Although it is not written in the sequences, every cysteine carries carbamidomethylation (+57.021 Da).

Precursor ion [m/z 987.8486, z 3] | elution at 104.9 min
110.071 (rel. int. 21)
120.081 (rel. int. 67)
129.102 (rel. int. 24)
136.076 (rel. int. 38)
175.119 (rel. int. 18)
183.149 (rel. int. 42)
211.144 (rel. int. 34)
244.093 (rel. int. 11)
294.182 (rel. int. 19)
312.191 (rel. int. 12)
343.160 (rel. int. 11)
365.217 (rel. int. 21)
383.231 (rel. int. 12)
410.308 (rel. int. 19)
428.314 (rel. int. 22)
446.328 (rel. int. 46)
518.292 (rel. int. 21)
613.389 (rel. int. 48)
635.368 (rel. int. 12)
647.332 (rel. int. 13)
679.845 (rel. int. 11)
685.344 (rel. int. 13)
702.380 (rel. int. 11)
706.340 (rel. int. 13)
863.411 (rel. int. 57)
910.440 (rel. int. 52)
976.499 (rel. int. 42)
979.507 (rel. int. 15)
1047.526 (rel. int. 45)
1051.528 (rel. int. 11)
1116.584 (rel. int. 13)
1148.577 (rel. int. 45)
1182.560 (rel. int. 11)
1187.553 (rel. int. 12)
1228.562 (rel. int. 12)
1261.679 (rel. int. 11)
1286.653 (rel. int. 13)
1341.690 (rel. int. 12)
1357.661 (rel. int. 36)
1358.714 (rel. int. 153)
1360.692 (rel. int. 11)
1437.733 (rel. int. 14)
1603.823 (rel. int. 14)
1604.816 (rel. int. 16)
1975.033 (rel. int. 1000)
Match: GALSCLLDGKGDVAFVPLTALSEEGVQSK (confidence 90%)
Chemical formula: C129H213N33O44S | Calculated monoisotopic mass: 2960.5165 Da | Explained intensity: 30% | Backbone bonds with an ion: 12 of 28 | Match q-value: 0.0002 | From protein: Transferrin (Tsf1, Q86PH6) | Residues: 578-606 | Species: Apis mellifera | Measured neutral mass: 2960.524 Da | Residues the ladder does not order: G1-L3, S4-D12, F15-V16, S22-E23, G25-K29
Marked peaks: immonium F 120.081, y1-H2O 129.102, int PLT-H2O 294.182, int PLT 312.191, int GDVA 343.160, int PLTA 383.231, y5 518.292, y6 647.332, y8 863.411, y9 976.499, y10 1047.526, y11 1148.577, b12 1187.553, y12 1261.679, b13 1286.653, y13-NH3 1341.690, b14 1357.661, y13 1358.714, y26²⁺ 1360.692, b16 1603.823, b16+i 1604.816

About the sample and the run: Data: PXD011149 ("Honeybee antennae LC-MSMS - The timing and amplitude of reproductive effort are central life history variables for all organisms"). This one is from Apis mellifera. The proteins underwent trypsin digestion. The mass spectrometer was Q Exactive.